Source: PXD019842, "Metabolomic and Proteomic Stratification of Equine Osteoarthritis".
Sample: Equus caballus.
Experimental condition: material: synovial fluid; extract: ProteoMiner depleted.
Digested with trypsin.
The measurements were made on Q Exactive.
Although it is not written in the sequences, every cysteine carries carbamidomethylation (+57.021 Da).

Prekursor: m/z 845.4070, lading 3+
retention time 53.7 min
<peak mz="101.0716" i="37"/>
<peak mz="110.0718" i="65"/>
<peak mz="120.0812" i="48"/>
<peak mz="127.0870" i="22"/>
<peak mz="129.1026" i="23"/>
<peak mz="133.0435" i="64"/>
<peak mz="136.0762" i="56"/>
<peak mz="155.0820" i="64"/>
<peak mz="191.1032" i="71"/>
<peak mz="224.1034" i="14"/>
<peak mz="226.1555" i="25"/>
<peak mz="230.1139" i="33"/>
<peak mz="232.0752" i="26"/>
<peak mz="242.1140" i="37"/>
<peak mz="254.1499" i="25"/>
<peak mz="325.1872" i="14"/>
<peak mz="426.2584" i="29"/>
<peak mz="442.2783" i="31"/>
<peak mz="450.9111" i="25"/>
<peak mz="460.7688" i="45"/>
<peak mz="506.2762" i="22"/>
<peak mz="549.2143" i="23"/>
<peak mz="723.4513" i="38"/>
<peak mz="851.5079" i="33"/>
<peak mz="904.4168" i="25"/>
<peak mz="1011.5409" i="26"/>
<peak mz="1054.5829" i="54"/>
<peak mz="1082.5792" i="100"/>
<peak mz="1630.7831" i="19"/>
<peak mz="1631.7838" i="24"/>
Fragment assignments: y2 +TA = 191.1032; y9 = 904.4168; b4 = 442.2783; b7 +PLA = 723.4513; b8 +Q = 851.5079; b8²⁺ = 426.2584; b9 +C = 1011.5409; b9²⁺ = 506.2762; b10 +A = 1082.5792; b15 = 1630.7831; a10 = 1054.5829; int(PGS-H2O) = 224.1034; int(PGS) = 242.1140; int(PGV) = 254.1499; int(PGVA) = 325.1872; int(PGSCF) = 549.2143; imm Q = 101.0716; imm F = 120.0812; imm C(cam) = 133.0435; b15 isotope = 1631.7838
Rank 1: VSVRPLAQCAPGSCFPGVACTQTA
Chance of being right: 0.90
Modified residues: only the fixed ones
Chemical formula: C106H172N32O34S3
Error: +4.6 ppm
Share of listed intensity explained: 66%
Bond coverage: 7 of 23
From protein: Cartilage oligomeric matrix protein (COMP, F6U3D3)
Protein positions: 87-110
Measured neutral mass: 2533.199 Da
Peptide ends: one end was not made by the enzyme